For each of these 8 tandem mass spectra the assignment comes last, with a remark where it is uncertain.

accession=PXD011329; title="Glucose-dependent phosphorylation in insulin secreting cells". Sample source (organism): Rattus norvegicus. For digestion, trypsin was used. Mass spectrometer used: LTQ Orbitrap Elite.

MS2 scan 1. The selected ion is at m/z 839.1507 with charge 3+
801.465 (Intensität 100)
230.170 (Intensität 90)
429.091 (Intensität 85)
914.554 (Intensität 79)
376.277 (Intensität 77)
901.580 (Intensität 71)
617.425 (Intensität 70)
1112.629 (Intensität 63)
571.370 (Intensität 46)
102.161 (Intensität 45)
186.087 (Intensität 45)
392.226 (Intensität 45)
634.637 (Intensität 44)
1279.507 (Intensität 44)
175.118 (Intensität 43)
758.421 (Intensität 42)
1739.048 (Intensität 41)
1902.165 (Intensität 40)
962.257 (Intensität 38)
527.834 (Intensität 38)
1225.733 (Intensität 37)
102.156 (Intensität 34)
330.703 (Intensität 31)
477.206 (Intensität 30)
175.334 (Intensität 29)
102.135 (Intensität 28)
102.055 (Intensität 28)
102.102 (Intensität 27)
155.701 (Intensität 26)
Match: (tmt)-EIVTEIESISQGVGQVQLK(tmt) (0.90)
Mods: a TMT 6/10/11-plex tag on the N-terminus and a TMT 6/10/11-plex tag on K19
Matched intensity: 38%
Fragment matches: 102.055 Imm-E | 376.277 y1 | 571.370 b3 | 617.425 y3 | 801.465 b5 | 901.580 y6 | 914.554 b6 | 1112.629 b8-H2O

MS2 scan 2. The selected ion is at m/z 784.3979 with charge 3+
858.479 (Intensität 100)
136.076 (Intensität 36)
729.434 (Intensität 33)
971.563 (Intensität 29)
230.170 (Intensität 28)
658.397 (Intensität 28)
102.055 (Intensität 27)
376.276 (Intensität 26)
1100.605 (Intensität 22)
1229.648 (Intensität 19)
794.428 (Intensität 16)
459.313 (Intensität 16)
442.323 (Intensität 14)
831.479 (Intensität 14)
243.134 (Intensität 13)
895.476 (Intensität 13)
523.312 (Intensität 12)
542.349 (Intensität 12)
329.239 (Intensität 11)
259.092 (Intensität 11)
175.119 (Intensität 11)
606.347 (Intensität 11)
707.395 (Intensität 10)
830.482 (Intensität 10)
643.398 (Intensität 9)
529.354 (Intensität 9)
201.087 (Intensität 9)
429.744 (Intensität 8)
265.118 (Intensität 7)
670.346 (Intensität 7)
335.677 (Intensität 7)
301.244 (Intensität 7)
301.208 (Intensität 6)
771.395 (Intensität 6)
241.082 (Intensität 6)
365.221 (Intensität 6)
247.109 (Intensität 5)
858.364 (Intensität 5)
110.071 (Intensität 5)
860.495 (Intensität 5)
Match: (tmt)-VISEAELEEYTSTM(ox)M(ox)K(tmt) (0.99)
Mods: a TMT 6/10/11-plex tag on the N-terminus, oxidation on M14, oxidation on M15 and a TMT 6/10/11-plex tag on K16
Matched intensity: 87%
Fragment matches: 102.055 Imm-E | 136.076 Imm-Y | 201.087 int(EA) | 230.170 whole tag | 241.082 int(EE-H2O) | 243.134 int(EL) | 247.109 int(YT-H2O) | 259.092 int(EE) | 265.118 int(YT) | 301.244 a1 | 329.239 b1 | 335.677 y3++ | 376.276 y1 | 442.323 b2 | 459.313 y2-CH4SO | 523.312 y2 | 529.354 b3 | 606.347 y3-CH4SO | 658.397 b4 | 670.346 y3 | 707.395 y4-CH4SO | 729.434 b5 | 771.395 y4 | 794.428 y5-CH4SO | 830.482 a6 | 858.479 b6 | 895.476 y6-CH4SO | 971.563 b7 | 1100.605 b8 | 1229.648 b9

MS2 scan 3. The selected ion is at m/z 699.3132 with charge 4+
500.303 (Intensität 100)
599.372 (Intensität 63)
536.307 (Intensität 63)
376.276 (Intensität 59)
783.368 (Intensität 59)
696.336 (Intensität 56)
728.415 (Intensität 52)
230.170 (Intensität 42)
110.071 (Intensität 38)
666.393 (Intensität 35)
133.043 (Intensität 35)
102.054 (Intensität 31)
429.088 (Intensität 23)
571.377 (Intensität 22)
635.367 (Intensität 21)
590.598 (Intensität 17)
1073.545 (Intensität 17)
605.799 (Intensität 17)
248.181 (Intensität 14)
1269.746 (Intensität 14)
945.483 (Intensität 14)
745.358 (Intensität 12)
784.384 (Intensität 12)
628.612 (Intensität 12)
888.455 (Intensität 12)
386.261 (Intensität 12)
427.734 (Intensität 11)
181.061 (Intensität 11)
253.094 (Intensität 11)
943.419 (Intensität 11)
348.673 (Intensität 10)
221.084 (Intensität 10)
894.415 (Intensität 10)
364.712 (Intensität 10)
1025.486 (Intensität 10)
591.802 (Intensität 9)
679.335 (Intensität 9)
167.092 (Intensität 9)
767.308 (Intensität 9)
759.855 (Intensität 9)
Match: (tmt)-VGNVEC(cam)GAGHFC(cam)HDNQSC(cam)C(cam)K(tmt) (0.99)
Mods: a TMT 6/10/11-plex tag on the N-terminus, carbamidomethylation on C6, carbamidomethylation on C12, carbamidomethylation on C18, carbamidomethylation on C19 and a TMT 6/10/11-plex tag on K20
Matched intensity: 78%
Fragment matches: 102.054 Imm-E | 110.071 Imm-H | 133.043 Imm-C(cam) | 230.170 whole tag | 253.094 int(HD) | 348.673 y3++ | 376.276 y1 | 386.261 b2 | 500.303 b3 | 536.307 y2 | 571.377 a4 | 590.598 b14+++ | 599.372 b4 | 605.799 b10++ | 628.612 b15+++ | 679.335 b11++ | 696.336 y3 | 728.415 b5 | 783.368 y4 | 888.455 b6 | 894.415 y5-NH3 | 945.483 b7 | 1025.486 y6 | 1073.545 b9

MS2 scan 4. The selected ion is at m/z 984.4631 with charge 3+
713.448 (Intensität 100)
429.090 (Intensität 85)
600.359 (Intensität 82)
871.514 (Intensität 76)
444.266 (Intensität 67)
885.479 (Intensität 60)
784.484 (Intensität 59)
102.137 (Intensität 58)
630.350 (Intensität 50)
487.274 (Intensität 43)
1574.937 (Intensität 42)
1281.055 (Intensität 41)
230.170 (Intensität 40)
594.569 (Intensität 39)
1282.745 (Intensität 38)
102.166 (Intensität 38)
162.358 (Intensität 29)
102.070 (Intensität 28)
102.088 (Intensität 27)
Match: (tmt)-EAGLLASC(cam)SDDGEVAFWEYHQPAGL (0.60)
Fragment matches: 230.170 whole tag | 487.274 b3 | 600.359 b4 | 713.448 b5 | 784.484 b6 | 871.514 b7

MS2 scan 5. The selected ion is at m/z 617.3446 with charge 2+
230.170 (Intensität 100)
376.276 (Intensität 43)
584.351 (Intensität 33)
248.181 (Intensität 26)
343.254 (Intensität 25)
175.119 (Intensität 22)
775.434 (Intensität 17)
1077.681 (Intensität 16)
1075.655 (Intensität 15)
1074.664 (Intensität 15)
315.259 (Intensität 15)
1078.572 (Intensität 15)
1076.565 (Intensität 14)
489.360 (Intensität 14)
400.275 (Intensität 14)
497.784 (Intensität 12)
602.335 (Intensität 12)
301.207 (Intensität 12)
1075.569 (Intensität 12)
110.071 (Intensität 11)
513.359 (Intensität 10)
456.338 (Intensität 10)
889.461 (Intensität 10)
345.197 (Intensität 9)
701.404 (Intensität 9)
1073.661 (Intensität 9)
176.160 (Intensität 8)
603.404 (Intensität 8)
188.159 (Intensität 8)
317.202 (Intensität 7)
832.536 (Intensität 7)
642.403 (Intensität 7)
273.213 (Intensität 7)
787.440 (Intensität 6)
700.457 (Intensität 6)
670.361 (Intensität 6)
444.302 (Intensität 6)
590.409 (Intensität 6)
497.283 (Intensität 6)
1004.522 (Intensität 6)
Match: (tmt)-SVGEVMGIGR (0.90)
Mods: a TMT 6/10/11-plex tag on the N-terminus
Matched intensity: 27%
Fragment matches: 175.119 y1 | 230.170 whole tag | 317.202 b1 | 602.335 b4 | 701.404 b5 | 889.461 b7

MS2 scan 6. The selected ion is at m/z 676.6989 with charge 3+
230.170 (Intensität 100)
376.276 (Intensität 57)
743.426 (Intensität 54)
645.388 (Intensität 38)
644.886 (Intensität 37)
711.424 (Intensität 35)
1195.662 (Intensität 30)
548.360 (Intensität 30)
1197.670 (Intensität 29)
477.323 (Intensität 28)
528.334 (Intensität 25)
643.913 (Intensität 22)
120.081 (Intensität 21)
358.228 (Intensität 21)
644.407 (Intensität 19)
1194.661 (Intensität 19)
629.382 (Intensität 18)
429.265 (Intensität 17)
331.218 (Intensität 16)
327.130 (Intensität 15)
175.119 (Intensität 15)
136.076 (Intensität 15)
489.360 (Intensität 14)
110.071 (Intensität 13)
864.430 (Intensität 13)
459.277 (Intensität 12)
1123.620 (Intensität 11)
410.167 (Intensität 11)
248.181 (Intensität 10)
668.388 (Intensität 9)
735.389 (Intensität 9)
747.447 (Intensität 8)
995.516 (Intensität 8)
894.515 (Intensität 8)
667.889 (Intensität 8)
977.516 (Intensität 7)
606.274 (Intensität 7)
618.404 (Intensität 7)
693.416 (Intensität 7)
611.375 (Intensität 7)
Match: (tmt)-QATGRFEEDFIEK(tmt) (0.85)
Mods: a TMT 6/10/11-plex tag on the N-terminus and a TMT 6/10/11-plex tag on K13
Matched intensity: 27%
Fragment matches: 120.081 Imm-F | 230.170 whole tag | 358.228 b1 | 376.276 y1 | 429.265 b2 | 618.404 y3

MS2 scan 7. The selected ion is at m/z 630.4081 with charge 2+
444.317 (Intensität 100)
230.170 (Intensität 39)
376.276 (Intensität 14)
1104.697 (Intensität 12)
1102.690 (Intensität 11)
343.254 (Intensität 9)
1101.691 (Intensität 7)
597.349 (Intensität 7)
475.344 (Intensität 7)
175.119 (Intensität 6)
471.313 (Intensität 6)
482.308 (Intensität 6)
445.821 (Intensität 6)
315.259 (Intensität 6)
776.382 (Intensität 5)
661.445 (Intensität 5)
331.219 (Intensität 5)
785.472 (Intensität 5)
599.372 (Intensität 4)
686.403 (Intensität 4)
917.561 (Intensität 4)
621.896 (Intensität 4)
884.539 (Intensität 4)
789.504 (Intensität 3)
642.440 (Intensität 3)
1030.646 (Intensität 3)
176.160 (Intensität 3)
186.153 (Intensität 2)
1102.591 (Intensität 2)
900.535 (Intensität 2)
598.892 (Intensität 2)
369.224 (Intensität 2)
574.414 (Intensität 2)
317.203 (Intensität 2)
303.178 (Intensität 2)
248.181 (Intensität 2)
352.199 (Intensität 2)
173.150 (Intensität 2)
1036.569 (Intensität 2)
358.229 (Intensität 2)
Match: (tmt)-LQQSVVK(tmt) (0.99)
Mods: a TMT 6/10/11-plex tag on the N-terminus and a TMT 6/10/11-plex tag on K7
Matched intensity: 37%
Fragment matches: 230.170 whole tag | 315.259 a1 | 343.254 b1 | 376.276 y1 | 471.313 b2 | 475.344 y2 | 574.414 y3 | 599.372 b3 | 621.896 prec-NH3++ | 661.445 y4 | 686.403 b4 | 785.472 b5 | 789.504 y5 | 884.539 b6 | 900.535 y6-NH3 | 917.561 y6

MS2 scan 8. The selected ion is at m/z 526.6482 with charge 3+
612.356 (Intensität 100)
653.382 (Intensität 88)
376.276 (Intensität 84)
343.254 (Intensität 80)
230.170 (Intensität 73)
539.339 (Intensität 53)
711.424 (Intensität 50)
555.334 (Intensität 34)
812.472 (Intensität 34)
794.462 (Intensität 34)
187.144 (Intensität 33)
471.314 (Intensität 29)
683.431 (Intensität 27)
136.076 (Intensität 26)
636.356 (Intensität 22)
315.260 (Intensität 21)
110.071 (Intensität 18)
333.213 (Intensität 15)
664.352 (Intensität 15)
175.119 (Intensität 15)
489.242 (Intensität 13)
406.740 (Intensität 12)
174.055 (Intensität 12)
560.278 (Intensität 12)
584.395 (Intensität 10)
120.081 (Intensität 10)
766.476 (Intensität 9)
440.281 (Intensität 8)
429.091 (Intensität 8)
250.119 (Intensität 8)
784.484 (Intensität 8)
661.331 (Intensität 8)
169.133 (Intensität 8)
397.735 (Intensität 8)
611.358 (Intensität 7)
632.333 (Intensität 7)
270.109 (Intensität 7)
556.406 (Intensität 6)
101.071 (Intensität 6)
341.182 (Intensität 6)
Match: (tmt)-LPDGVTINYK(tmt) (0.99)
Mods: a TMT 6/10/11-plex tag on the N-terminus and a TMT 6/10/11-plex tag on K10
Matched intensity: 71%
Fragment matches: 136.076 Imm-Y | 230.170 whole tag | 270.109 int(PDG) | 315.260 a1 | 343.254 b1 | 376.276 y1 | 539.339 y2 | 555.334 b3 | 612.356 b4 | 636.356 y3-NH3 | 653.382 y3 | 683.431 a5 | 711.424 b5 | 794.462 b6-H2O | 812.472 b6